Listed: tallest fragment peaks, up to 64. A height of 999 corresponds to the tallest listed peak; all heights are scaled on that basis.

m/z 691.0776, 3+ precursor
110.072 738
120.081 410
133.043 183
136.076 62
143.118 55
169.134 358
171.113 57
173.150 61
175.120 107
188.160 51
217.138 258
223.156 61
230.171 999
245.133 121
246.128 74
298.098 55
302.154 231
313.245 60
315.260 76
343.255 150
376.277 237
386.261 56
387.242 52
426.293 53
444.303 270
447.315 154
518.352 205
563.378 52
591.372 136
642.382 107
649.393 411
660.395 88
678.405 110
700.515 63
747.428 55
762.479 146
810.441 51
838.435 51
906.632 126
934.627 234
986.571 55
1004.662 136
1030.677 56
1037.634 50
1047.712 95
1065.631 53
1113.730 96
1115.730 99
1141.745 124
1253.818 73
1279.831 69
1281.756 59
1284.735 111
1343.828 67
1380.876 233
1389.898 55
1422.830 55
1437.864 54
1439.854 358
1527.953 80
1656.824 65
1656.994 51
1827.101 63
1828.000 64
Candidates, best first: {"LMGLEALK[+229.1629]SHIMAAK[+229.1629]": "high, 99%"}
Modifications: a TMT 6/10/11-plex tag on K8 and a TMT 6/10/11-plex tag on K15
Molecular formula: C87[13C]8H165N21[15N]2O23S2
Theoretical neutral mass: 2070.2099 Da
Mass error: +0.5 ppm
Order taken from the database: L1-M2, A6-L7, S9-H10
Assigned peaks:
ion	m/z
immonium H	110.07
a2	217.14
cleaved tag	230.17
b2	245.13
b3	302.15
y1	376.28
y2	447.32
y3	518.35
y4	649.39
y5	762.48
y7	986.57
y8	1343.83
b11	1422.83
y10	1527.95
y11	1656.99
y13	1827.10

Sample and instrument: Source organism: Homo sapiens. Conditions of this sample: strain: iPSC line with NKX2-1 GFP and SFTPC tdTomato reporters; material: iPSC-derived alveolar epithelial type 2 cells; genotype: doxycycline-inducible KRAS G12D in AAVS1; extract: whole proteome; tmt mix: doxycycline vs vehicle. Proteins were proteolysed with trypsin. MS instrument: Q Exactive HF-X. Multiply charged fragments may be listed at their singly charged m/z, since the data were charge-deconvoluted.